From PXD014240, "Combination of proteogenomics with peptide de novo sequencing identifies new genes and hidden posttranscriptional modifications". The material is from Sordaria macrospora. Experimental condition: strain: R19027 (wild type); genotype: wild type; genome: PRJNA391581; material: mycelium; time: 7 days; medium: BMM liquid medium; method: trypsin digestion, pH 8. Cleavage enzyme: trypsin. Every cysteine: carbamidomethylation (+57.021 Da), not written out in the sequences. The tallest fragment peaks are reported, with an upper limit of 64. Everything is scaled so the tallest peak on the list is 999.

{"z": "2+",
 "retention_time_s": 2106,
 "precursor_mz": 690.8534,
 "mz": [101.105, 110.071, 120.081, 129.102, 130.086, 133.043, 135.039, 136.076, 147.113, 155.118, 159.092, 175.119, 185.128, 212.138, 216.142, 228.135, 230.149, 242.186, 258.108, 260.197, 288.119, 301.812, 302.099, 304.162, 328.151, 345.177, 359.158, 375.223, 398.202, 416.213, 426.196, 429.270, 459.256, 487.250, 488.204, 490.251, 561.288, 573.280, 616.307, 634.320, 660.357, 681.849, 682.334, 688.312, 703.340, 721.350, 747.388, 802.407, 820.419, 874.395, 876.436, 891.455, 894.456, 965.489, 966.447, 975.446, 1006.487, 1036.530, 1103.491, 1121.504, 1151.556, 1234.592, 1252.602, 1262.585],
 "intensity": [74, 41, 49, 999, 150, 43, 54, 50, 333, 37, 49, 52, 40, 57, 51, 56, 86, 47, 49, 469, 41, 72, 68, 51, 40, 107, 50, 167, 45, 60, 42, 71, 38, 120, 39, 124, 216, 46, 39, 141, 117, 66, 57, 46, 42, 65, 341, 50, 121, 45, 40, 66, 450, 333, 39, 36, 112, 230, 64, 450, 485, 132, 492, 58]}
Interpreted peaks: {"y1": 147.113, "y2": 260.197, "y3": 375.223, "y4": 490.251, "y5": 561.288, "y6": 660.357, "y7": 747.388, "y8": 894.456, "y9": 965.489, "y10": 1036.530, "y11": 1151.556, "y12": 1252.602, "b2": 230.149, "b3": 345.177, "b4": 416.213, "b5": 487.250, "b6": 634.320, "b7": 721.350, "b8": 820.419, "b9": 891.455, "b10": 1006.487, "b11": 1121.504, "b12": 1234.592, "y1-H2O": 129.102, "y1-NH3": 130.086, "y2-H2O": 242.186, "b2-H2O": 212.138, "b3-NH3": 328.151, "b4-H2O": 398.202, "b6-H2O": 616.307, "b7-H2O": 703.340, "b8-H2O": 802.407, "b11-H2O": 1103.491, "a1": 101.105, "a5": 459.256, "parent-H2O(2+)": 681.849, "parent-NH3(2+)": 682.334, "int. DAA": 258.108, "int. TDA": 288.119, "int. ADD": 302.099, "int. TDAA": 359.158, "imm F": 120.081}
What it could be:
1) KTDAAFSVADDLK - 0.99
Mods: none
Calculated monoisotopic mass: 1379.6933 Da
Share of listed intensity explained: 87%
Backbone bonds with an ion: 12 of 12
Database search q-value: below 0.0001
Observed mass: 1379.692 Da
Order not shown by the fragments: none